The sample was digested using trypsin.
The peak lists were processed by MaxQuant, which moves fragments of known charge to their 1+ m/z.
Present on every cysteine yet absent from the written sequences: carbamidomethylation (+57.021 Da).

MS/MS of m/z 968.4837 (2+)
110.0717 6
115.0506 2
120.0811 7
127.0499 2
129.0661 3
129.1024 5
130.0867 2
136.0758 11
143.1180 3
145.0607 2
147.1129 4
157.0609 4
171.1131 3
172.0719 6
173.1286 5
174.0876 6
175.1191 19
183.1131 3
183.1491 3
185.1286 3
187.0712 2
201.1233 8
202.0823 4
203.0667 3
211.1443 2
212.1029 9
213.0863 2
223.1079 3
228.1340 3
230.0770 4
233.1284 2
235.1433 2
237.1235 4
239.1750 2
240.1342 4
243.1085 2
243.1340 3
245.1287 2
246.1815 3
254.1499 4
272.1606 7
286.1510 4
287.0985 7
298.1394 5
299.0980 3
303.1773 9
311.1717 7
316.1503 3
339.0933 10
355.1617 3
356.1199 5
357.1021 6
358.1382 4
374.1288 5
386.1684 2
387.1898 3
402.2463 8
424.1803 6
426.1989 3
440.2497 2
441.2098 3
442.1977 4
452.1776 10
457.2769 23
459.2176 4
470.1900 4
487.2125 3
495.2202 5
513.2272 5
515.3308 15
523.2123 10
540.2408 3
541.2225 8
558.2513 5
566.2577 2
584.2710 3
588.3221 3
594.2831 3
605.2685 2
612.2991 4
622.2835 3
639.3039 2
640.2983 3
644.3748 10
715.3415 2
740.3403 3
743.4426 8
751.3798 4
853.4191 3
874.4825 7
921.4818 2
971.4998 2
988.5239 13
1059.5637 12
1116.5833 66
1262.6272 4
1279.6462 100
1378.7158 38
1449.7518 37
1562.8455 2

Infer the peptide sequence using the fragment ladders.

The uncharged mass of the precursor at m/z 968.4837 (2+) is 1934.953 Da.

y series, C-terminal residue first, counted from water plus a proton (19.018):
y1 175.1191: +156.1013 = R
y2 303.1773: +128.0582 = Q
y3 402.2463: +99.0690 = V
y4 515.3308: +113.0845 = L/I
y5 644.3748: +129.0440 = E
y6 743.4426: +99.0678 = V
y7 874.4825: +131.0399 = M
y8 988.5239: +114.0414 = N
y9 1059.5637: +71.0398 = A
y10 1116.5833: +57.0196 = G
y11 1279.6462: +163.0629 = Y
y12 1378.7158: +99.0696 = V
y13 1449.7518: +71.0360 = A
y14 1562.8455: +113.0937 = L/I
MH+ - last y ion: 373.11 = a stretch of undetermined residues

b ladder as read from the N-terminus, with a proton (1.007) as the base:
b2 172.0719: +171.0646 = perhaps G + N (order unknown)
b3 287.0985: +115.0266 = D
b4 374.1288: +87.0303 = S
b5 487.2125: +113.0837 = L/I
b6 558.2513: +71.0388 = A

Combined: {171.0646}DSLAVYGANMVELVQR. These steps give only the mass of each gap. Each L may be isoleucine.

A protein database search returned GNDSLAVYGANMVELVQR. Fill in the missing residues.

171.0646 Da is GN, whose residues add up to 171.064.
Calculated mass 1934.952 Da; observed 1934.953 Da.

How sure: 99%
Peak identities:
- int GA, 129.0661
- imm. Y, 136.0758
- int AV-CO, 143.1180
- int AV, 171.1131
- b2+, 172.0719
- int SL-CO, 173.1286
- y1+, 175.1191
- int SL-H2O, 183.1131
- int LA, 185.1286
- int SL, 201.1233
- int ND-CO, 202.0823
- int DS, 203.0667
- int VQ, 228.1340
- int ND, 230.0770
- int GAN, 243.1085
- int EL, 243.1340
- int SLA-H2O, 254.1499
- int SLA, 272.1606
- y2-NH3+, 286.1510
- b3+, 287.0985
- int DSL-H2O, 298.1394
- y2+, 303.1773
- int DSL, 316.1503
- b4-H2O+, 356.1199
- b4-NH3+, 357.1021
- b4+, 374.1288
- int DSLA, 387.1898
- y3+, 402.2463
- a5+, 459.2176
- b5-NH3+, 470.1900
- b5+, 487.2125
- y4+, 515.3308
- b6-H2O+, 540.2408
- b6-NH3+, 541.2225
- b6+, 558.2513
- b7-H2O+, 639.3039
- b7-NH3+, 640.2983
- y5+, 644.3748
- y6+, 743.4426
- y7+, 874.4825
- y8-NH3+, 971.4998
- y8+, 988.5239
- y9+, 1059.5637
- y10+, 1116.5833
- y11-NH3+, 1262.6272
- y11+, 1279.6462
- y12+, 1378.7158
- y13+, 1449.7518
- y14+, 1562.8455